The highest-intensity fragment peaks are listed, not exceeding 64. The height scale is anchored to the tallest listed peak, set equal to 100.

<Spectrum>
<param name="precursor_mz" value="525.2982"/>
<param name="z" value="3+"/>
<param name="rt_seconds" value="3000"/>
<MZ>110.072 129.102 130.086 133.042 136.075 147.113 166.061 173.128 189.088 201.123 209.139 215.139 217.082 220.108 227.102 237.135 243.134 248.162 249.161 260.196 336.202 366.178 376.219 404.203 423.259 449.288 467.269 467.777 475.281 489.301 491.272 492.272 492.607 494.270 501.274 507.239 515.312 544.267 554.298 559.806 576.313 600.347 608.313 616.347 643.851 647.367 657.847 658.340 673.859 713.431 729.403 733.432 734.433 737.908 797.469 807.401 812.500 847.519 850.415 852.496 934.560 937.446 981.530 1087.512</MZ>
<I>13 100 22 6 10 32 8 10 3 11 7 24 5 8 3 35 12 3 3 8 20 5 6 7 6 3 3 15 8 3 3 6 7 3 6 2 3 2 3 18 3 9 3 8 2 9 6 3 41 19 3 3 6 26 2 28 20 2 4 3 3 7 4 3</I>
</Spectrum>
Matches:
  VKDIHEK[+57.0215]IMYIK (70%)
Neutral mass: 1572.873 Da
Labelled peaks: immonium H = 110.072; y1-H2O = 129.102; y1-NH3 = 130.086; immonium Y = 136.075; y1 = 147.113; y2 = 260.196; int. DIH = 366.178; y3 = 423.259; y7 2+ = 491.272; y11 3+ = 492.272; y11 3+ M+1 = 492.607; int. KDIH = 494.270; y4 = 554.298; y8 2+ = 559.806; b9 2+ = 576.313; y9 2+ = 616.347; b10 2+ = 657.847; y10 2+ = 673.859; y11-NH3 2+ = 729.403; y11 2+ = 737.908; y6 = 852.496; y7 = 981.530

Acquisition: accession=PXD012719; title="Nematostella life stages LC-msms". Sample organism: Nematostella vectensis. The enzyme used for digestion was trypsin. MS instrument: Q Exactive | fragmentation: HCD.